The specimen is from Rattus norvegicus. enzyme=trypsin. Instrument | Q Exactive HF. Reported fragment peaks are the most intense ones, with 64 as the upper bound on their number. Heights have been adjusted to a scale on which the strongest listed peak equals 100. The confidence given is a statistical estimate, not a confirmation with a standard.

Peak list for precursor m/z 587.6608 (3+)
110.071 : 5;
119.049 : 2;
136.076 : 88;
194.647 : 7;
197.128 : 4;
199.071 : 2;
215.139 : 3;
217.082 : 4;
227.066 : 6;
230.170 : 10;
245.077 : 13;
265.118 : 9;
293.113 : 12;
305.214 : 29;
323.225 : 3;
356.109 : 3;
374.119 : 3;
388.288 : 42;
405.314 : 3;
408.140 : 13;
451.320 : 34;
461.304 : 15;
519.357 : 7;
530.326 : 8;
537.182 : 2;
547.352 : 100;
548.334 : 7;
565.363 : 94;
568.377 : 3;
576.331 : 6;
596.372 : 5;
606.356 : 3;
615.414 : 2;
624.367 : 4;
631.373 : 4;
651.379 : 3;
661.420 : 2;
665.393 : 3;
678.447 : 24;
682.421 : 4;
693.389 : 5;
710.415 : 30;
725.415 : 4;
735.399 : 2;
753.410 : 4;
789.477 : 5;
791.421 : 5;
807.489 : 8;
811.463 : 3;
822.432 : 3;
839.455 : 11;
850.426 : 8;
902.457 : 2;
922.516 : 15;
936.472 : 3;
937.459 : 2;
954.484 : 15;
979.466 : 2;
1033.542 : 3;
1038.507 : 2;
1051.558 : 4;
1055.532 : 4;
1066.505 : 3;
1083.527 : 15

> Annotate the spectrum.
- imm. Y, 136.08
- int(ED-CO), 217.08
- int(ED-H2O), 227.07
- int(ED), 245.08
- int(YE-CO), 265.12
- int(YE), 293.11
- intact tag, 305.21
- int(EDE-H2O), 356.11
- int(EDE), 374.12
- int(YED), 408.14
- y1, 451.32
- a2, 519.36
- b2-NH3, 530.33
- int(YEDE), 537.18
- b2, 547.35
- y2-NH3, 548.33
- y2, 565.36
- int(K[TMTpro]Y-CO), 568.38
- int(K[TMTpro]Y), 596.37
- y3-NH3, 661.42
- y3, 678.45
- a3, 682.42
- b3-NH3, 693.39
- b3, 710.42
- int(K[TMTpro]YE), 725.42
- y4-H2O, 789.48
- y4, 807.49
- a4, 811.46
- b4-NH3, 822.43
- b4, 839.46
- y5, 922.52
- b5-H2O, 936.47
- b5-NH3, 937.46
- b5, 954.48
- y6-H2O, 1033.54
- y6, 1051.56
- a6, 1055.53
- b6-NH3, 1066.51
- b6, 1083.53

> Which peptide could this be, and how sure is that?
NK[TMTpro]YEDEINK[TMTpro], probability 99%

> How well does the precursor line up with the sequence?
Theoretical m/z 587.6607; mass error +0.2 ppm.

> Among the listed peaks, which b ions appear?
b2, b3, b4, b5 and b6.